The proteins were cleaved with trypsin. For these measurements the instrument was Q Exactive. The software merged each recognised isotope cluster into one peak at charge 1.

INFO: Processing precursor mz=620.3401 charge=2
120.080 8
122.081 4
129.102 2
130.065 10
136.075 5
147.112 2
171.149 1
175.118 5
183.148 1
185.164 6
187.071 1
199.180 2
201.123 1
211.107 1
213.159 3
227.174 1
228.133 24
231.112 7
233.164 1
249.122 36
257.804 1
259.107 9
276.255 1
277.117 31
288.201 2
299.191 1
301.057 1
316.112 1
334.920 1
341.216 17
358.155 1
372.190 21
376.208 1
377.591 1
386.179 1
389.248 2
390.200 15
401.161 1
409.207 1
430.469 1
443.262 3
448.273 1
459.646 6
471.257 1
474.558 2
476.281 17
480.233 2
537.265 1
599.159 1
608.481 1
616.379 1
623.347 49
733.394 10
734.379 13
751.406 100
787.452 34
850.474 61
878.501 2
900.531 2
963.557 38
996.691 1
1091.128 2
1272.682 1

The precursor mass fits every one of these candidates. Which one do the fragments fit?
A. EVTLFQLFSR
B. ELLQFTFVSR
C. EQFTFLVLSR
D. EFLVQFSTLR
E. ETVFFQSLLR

D, that is, EFLVQFSTLR. A count of matched b and y ions gives 1 for A, 1 for B, 1 for C, 11 for D and 3 for E.

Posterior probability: 0.99
Interpreted peaks: Imm-F = 120.080; y1 = 175.118; internal-LV-CO = 185.164; internal-LV = 213.159; internal-VQ = 228.133; a2 = 249.122; b2-H2O = 259.107; b2 = 277.117; y2 = 288.201; internal-LVQ = 341.216; b3-H2O = 372.190; y6++ = 376.208; y3 = 389.248; b3 = 390.200; b4-H2O = 471.257; y4 = 476.281; y5 = 623.347; y6-H2O = 733.394; y6-NH3 = 734.379; y6 = 751.406; y7 = 850.474; y8 = 963.557